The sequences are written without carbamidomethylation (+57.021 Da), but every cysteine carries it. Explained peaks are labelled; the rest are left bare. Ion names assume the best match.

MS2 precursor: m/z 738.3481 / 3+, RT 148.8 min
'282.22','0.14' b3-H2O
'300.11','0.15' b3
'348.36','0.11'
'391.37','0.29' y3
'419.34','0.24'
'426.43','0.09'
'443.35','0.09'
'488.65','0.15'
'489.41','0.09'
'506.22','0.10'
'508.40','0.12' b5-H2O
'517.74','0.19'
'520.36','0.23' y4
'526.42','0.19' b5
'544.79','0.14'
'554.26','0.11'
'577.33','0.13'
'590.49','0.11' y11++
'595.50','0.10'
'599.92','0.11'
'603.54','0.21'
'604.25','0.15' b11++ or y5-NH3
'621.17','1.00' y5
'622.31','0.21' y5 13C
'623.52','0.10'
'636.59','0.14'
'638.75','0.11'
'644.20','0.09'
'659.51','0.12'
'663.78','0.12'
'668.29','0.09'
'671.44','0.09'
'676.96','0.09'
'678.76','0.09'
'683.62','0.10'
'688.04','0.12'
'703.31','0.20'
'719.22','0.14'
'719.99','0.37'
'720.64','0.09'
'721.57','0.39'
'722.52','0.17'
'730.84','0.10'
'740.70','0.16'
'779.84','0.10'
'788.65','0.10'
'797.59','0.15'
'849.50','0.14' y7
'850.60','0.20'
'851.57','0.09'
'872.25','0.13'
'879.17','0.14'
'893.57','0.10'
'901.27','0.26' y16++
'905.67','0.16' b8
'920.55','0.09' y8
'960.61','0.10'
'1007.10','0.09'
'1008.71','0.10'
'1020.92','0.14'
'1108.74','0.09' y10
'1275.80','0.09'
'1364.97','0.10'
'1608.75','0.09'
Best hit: DSPILILDEATSALDTESER with a potassium ion in place of a proton (+37.956 Da); the site is not settled 90%
Protein match: ATP-dependent lipid A-core flippase (msbA, P60753) | Residues: 498-517

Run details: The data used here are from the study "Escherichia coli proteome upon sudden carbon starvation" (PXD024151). The sample was taken from Escherichia coli. Sample details: material: cells. The peptides come from proteins digested with trypsin. The mass spectrometer used was LTQ Orbitrap Elite, with CID as the fragmentation method. MS2 resolution: low (0.5 m/z tolerance).